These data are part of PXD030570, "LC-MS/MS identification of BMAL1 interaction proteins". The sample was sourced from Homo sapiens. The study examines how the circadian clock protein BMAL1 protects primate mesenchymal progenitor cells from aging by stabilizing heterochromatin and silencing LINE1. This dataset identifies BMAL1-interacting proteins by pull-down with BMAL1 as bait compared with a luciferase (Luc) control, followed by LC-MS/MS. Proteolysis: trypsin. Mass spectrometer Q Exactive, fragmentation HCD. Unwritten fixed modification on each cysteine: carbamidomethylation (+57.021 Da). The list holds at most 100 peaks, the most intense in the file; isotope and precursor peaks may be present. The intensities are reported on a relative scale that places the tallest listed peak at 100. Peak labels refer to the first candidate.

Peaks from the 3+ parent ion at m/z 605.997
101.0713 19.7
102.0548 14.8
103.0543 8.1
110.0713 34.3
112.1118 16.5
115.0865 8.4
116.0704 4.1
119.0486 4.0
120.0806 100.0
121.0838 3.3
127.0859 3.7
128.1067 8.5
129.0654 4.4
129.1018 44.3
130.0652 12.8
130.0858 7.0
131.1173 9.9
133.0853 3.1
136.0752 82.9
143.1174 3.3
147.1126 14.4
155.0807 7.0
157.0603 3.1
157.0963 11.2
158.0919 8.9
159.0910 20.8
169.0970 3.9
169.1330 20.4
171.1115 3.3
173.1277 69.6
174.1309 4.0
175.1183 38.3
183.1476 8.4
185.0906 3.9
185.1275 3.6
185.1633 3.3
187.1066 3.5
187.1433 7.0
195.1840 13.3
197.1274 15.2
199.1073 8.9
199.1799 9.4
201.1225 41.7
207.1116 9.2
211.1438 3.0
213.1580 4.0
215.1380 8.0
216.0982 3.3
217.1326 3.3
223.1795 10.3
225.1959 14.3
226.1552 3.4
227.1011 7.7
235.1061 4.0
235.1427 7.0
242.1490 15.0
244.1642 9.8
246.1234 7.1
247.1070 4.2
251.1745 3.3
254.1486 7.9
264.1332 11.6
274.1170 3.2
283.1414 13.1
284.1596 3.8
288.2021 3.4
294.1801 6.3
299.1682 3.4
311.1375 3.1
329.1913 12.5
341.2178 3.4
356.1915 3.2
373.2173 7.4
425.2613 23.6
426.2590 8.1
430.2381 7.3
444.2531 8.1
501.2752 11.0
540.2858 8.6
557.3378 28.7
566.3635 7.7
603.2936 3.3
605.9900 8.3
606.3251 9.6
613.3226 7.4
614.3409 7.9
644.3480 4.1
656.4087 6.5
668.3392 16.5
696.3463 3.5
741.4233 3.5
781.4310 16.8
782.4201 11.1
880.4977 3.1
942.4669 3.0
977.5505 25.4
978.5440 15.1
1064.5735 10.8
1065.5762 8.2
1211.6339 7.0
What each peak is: 101.0713 is Imm-Q, 110.0713 is Imm-H, 120.0806 is Imm-F, 121.0838 is Imm-F isotope, 136.0752 is Imm-Y, 157.0963 is int. SP-CO, 158.0919 is y1-NH3, 169.1330 is int. PV-CO, 173.1277 is a2, 174.1309 is a2 isotope, 175.1183 is y1, 185.0906 is int. SP, 185.1633 is int. VI-CO, 197.1274 is int. PV, 201.1225 is b2, 207.1116 is int. FS-CO, 213.1580 is int. VI, 235.1061 is int. FS, 242.1490 is int. IQ, 283.1414 is int. YF-CO, 284.1596 is int. SPV, 288.2021 is y2, 311.1375 is int. YF, 341.2178 is int. VIQ, 425.2613 is y3, 540.2858 is y4, 605.9900 is parent+++, 606.3251 is parent+++ isotope, 668.3392 is y5, 781.4310 is y6, 880.4977 is y7, 977.5505 is y8, 1064.5735 is y9, 1065.5762 is y9 isotope, 1211.6339 is y10
ID: SLIQYFSPVIQDHLR
Confidence in the match: 0.99
Explained intensity: 55% | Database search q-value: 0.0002 | Species: Homo sapiens | Neutral mass: 1814.969 Da